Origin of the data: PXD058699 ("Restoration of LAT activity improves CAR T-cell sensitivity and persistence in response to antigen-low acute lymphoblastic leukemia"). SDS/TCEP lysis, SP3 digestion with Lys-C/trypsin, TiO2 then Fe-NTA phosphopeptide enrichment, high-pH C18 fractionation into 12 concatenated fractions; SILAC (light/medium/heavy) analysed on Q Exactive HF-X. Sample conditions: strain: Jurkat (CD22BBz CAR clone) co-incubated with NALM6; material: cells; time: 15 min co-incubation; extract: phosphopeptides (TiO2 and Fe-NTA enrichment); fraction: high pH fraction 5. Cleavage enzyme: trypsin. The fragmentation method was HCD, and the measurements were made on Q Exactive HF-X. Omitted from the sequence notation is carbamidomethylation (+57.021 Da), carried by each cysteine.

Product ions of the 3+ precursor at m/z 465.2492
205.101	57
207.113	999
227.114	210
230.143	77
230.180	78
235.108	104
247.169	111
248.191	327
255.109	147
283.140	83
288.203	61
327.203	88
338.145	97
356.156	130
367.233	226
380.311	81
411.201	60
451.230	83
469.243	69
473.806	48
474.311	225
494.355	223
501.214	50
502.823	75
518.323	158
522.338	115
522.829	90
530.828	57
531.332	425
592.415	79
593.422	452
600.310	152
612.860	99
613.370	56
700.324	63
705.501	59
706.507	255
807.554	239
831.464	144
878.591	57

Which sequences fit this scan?
AYGGS(ph)ATIVNK(+4)PK(+4)
Certainty: 99%
Other candidates: none in contention

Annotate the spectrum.
207.113 is a2; 230.180 is y2-18; 235.108 is b2; 247.169 is internal NK(+4); 248.191 is y2; 327.203 is internal IVN; 380.311 is y3; 474.311 is y9-98^2; 494.355 is y4; 502.823 is y10-98^2; 531.332 is y11-98^2; 593.422 is y5; 612.860 is y12-98^2; 706.507 is y6; 807.554 is y7; 878.591 is y8

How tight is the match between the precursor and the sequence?
Taking 465.2491 as the calculated m/z, the error equals +0.3 ppm.

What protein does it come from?
Transmembrane and coiled-coil domain protein 3 (TMCC3, Q9ULS5), residues 238 to 250.

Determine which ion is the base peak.
m/z 207.113 is identified as a2, representing the first 2 residues (AY), charge 1+, minus CO.